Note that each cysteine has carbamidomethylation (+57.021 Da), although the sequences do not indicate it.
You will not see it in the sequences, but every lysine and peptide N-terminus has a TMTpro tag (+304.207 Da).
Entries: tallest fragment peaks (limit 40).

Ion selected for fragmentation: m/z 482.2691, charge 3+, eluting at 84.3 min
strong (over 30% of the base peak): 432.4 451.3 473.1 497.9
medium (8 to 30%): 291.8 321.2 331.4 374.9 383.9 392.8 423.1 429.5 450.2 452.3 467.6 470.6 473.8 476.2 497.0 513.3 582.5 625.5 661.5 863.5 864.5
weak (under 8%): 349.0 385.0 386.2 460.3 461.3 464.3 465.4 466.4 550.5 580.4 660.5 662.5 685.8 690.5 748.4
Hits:
  EAGVSDMK (0.99)
PTMs: only the fixed ones; Formula: C49[13C]14H107N11[15N]4O20S; Error: -2.3 ppm; Intensity explained: 56%; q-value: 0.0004; Organism: Homo sapiens
Peak identities: 451.3: y1, 582.5: y2, 291.8: y2²⁺, 392.8: y4²⁺, 661.5: b4, 331.4: b4²⁺, 748.4: b5, 374.9: b5²⁺, 863.5: b6, 432.4: b6²⁺, 497.9: b7²⁺, 383.9: y4-H2O²⁺, 452.3: y1 iso1, 662.5: b4 iso1, 864.5: b6 iso1

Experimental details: Source organism: Homo sapiens. Sample conditions: strain: HEK293A; material: cells; extract: streptavidin pulldown of biotinylated proteins; multiplexed conditions: Galphaq(Q209L)-TurboID, Galphaq(wild type)-TurboID, TurboID-CaaX control. The proteins underwent trypsin digestion. Spectra were recorded on Orbitrap Fusion using CID fragmentation. Fragments were measured at unit resolution, so match them within 0.5 m/z.